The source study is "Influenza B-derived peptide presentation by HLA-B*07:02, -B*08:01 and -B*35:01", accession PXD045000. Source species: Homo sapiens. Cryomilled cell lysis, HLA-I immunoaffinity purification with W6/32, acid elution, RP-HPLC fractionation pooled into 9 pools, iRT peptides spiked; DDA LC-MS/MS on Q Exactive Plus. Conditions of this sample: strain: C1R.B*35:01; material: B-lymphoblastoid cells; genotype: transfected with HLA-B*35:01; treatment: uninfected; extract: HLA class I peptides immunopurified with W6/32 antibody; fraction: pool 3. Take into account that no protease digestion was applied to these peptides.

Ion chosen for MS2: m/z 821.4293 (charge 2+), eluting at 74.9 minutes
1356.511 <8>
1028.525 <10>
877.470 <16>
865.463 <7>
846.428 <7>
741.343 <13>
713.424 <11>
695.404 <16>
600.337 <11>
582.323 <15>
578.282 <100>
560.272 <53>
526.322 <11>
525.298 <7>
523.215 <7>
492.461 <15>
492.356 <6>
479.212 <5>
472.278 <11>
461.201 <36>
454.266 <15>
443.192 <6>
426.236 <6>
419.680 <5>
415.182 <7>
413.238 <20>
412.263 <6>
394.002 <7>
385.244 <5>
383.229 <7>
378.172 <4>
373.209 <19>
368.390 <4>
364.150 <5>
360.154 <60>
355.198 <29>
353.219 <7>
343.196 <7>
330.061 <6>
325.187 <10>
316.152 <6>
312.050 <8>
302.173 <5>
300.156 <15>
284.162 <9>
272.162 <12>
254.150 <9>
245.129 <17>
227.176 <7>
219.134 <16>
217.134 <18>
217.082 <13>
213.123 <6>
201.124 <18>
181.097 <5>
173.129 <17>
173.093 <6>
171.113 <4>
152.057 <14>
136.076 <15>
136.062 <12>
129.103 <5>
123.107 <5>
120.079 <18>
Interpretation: TVTAVAGLTSYPFDTV [confident, 99%]
PTMs: none | Theoretical neutral mass: 1640.8298 Da | Backbone bonds with an ion: 9 of 15 | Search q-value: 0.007 | From protein: ADP/ATP translocase 2 (SLC25A5, P05141) | Protein positions: 219-234 | Measured neutral mass: 1640.844 Da | Order taken from the database: T1-V2, A6-G7, T9-S10, P12-D14, T15-V16
Marked peaks: imm(F) = 120.08, imm(Y) = 136.08, internal AV = 171.11, internal TA = 173.09, a2 = 173.13, b2 = 201.12, internal DT = 217.08, internal PF-CO = 217.13, y2 = 219.13, internal PF = 245.13, internal VTA-H2O = 254.15, internal VTA = 272.16, b3-H2O = 284.16, b3 = 302.17, y3-H2O = 316.15, internal TAVA = 343.20, b4-H2O = 355.20, internal PFD = 360.15, internal FDT = 364.15, b4 = 373.21, b5-H2O = 454.27, internal PFDT = 461.20, b5 = 472.28, y5-H2O = 560.27, y5 = 578.28, b7-H2O = 582.32, b7 = 600.34, b8-H2O = 695.40, b8 = 713.42, y6 = 741.34